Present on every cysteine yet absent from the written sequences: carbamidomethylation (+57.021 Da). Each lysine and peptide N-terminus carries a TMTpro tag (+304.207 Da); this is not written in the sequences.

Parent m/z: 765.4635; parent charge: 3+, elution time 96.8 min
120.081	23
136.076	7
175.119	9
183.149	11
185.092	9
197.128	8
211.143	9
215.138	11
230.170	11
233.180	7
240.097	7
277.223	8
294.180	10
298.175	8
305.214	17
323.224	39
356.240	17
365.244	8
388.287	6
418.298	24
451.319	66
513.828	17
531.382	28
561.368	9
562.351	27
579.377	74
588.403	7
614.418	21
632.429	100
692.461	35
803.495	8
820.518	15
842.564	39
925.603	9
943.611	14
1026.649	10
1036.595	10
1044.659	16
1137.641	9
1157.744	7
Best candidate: LLTPITTLTSEQIQK
Confidence: almost certain
Modified residues: only the fixed ones | Monoisotopic mass: 2293.3754 Da | Error: -2.9 ppm | Intensity explained: 75% | Backbone bonds with an ion: 12 of 14 | From protein: Collagen alpha-3(VI) chain (COL6A3, P12111) | Position in protein: 1404-1418 | Order not fixed by the main ion series: P4-I5, S10-E11
Assigned peaks: 451.319 y1, 579.377 y2, 692.461 y3, 820.518 y4, 1036.595 y6, 1137.641 y7, 418.298 b1, 531.382 b2, 632.429 b3, 842.564 b5, 943.611 b6, 1044.659 b7, 1157.744 b8, 561.368 y2-18, 562.351 y2-17, 803.495 y4-17, 614.418 b3-18, 925.603 b6-18, 1026.649 b7-18, 183.149 internal-PI-28, 197.128 internal-LT-18, 211.143 internal-PI, 215.138 internal-LT, 305.214 intact tag

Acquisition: Origin (species): Homo sapiens. Protease for the digest: trypsin. The instrument in this experiment was Orbitrap Exploris 480; ions were fragmented by HCD.